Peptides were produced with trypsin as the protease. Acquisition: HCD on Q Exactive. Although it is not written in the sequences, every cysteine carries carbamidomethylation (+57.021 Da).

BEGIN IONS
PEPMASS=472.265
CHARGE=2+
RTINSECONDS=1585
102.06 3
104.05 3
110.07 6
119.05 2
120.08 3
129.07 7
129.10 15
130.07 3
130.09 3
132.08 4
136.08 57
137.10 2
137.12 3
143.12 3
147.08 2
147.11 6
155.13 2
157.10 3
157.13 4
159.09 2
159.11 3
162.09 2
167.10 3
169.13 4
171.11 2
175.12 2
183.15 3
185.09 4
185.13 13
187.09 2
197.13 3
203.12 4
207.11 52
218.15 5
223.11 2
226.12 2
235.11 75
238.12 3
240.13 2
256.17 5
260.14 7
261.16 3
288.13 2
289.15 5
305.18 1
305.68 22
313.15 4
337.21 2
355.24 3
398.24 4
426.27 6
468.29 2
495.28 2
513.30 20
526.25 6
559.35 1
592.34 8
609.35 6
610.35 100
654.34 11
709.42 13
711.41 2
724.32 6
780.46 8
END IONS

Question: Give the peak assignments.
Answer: 185.13: y1 +R(+10.01), 355.24: y3 +GL, 426.27: y4 +A, 513.30: y5 +S, 610.35: y6 +P, 305.68: y6++, 709.42: y7 +V, 780.46: y8 +A, 235.11: b2 +YA, 207.11: a2, 129.07: internal AG, 143.12: internal AV-CO, 157.10: internal PS-CO, 169.13: internal VP-CO, 171.11: internal AV, 185.09: internal PS, 197.13: internal VP, 313.15: internal PSAG, 136.08: Y immonium

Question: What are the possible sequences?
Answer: YAVPSAGLR(+10.01) (firm, 99%)

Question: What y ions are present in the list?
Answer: y1, y3, y4, y5, y6, y7 and y8.

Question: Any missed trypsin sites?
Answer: None were missed.